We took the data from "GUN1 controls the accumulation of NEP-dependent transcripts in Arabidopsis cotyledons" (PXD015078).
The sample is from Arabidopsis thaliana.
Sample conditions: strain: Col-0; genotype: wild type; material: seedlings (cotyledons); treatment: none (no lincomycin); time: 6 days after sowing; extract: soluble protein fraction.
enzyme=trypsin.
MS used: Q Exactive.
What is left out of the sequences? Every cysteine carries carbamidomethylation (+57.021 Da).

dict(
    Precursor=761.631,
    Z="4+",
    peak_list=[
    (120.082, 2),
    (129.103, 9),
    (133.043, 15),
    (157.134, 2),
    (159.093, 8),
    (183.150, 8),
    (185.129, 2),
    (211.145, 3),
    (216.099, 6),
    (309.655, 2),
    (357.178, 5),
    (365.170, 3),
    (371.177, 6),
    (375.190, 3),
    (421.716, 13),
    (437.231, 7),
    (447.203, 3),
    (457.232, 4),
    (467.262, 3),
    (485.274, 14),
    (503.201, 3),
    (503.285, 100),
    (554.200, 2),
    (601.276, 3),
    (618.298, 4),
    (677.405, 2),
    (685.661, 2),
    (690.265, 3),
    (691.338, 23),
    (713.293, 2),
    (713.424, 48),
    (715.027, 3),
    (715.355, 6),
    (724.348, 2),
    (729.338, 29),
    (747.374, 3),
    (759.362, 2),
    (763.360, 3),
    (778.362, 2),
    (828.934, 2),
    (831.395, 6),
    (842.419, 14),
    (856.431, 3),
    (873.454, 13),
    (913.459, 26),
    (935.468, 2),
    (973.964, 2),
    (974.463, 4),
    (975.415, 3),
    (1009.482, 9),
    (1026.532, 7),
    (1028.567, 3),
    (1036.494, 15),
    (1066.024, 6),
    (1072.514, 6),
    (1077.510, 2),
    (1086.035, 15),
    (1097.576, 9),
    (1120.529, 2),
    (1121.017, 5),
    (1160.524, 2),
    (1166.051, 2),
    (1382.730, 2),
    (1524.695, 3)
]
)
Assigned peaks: 503.29 = y5, 713.42 = y7 +PI, 873.45 = y8 +C, 437.23 = y8^2, 1524.70 = y14, 831.40 = y15^2 +H, 973.96 = y17^2 +WV, 1009.48 = y18^2 +A, 1066.02 = y19^2 +L, 715.36 = y26^4, 447.20 = b4, 601.28 = b6 +PG, 729.34 = b7 +Q, 365.17 = b7^2, 842.42 = b8 +L, 421.72 = b8^2, 913.46 = b9 +A, 457.23 = b9^2, 1026.53 = b10 +L, 1097.58 = b11 +A, 1382.73 = b13 +WV, 828.93 = b15^2 +HH, 1036.49 = b19^2, 691.34 = b19^3, 1086.04 = b20^2 +V, 724.35 = b20^3, 1166.05 = b21^2 +C, 129.10 = y1-H2O, 485.27 = y5-H2O, 856.43 = y8-NH3, 1077.51 = b20-NH3^2, 157.13 = internal-LA-CO, 183.15 = internal-PI-CO, 185.13 = internal-LA, 211.15 = internal-PI, 357.18 = internal-PGTT, 371.18 = internal-CPI, 467.26 = internal-PGQLA, 133.04 = C(cam) immonium, 159.09 = W immonium, 974.46 = y17^2 13C
Rank 1: KGCTPGQLALAWVHHQGDDVCPIPGTTK, 0.99
Modifications: only the fixed ones | Theoretical neutral mass: 3042.4804 Da | Cleavages seen: 15 of 27 | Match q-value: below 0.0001 | Neutral mass: 3042.495 Da